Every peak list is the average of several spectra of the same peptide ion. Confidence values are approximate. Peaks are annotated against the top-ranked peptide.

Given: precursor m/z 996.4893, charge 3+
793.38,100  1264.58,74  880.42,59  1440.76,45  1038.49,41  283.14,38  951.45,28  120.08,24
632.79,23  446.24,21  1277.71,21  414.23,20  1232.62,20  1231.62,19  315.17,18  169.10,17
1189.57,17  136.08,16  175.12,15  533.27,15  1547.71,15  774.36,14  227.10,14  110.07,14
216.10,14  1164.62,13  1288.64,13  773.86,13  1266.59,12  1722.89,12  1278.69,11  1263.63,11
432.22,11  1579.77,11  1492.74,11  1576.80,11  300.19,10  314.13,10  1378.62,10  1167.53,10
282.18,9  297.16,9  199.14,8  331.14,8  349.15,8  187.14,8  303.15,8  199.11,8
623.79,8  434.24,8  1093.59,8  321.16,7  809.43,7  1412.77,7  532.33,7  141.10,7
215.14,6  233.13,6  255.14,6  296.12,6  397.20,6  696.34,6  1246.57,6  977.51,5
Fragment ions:
110.07,Imm-H
120.08,Imm-F
136.08,Imm-Y
141.10,int(PA-CO)
169.10,int(PA)
175.12,y(1)
199.11,int(PE-CO)
227.10,int(PE)
296.12,int(PES-H2O)
314.13,int(PES)
321.16,a(4)
331.14,b(4)-H2O
349.15,b(4)
397.20,y(7)^2
446.24,y(4)
532.33,int(PIHAL)
533.27,y(5)
623.79,y(12)-H2O^2
632.79,y(12)^2
696.34,y(6)
793.38,y(7)
880.42,y(8)
951.45,y(9)
1038.49,y(10)
1093.59,b(11)
1164.62,b(12)
1167.53,y(11)
1246.57,y(12)-H2O
1263.63,y(24)^2
1264.58,y(12)
1277.71,b(13)
1278.69,b(13) isotope
1412.77,a(14)
1440.76,b(14)
1547.71,y(15)
Top candidate: GGSFIGLNPIHALYPAN[Deamidated]PESASPYSPSSR, near certain, 99%
Modified residues: deamidation on N17 | Chemical formula: C134H199N35O43 | Calculated mass: 2986.4461 Da | Backbone bonds with an ion: 16 of 28 | Protein: 4-alpha-glucanotransferase (malQ, P15977) | Species: Escherichia coli

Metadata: The biological source of the sample is Escherichia coli. Fragmentation was carried out by HCD.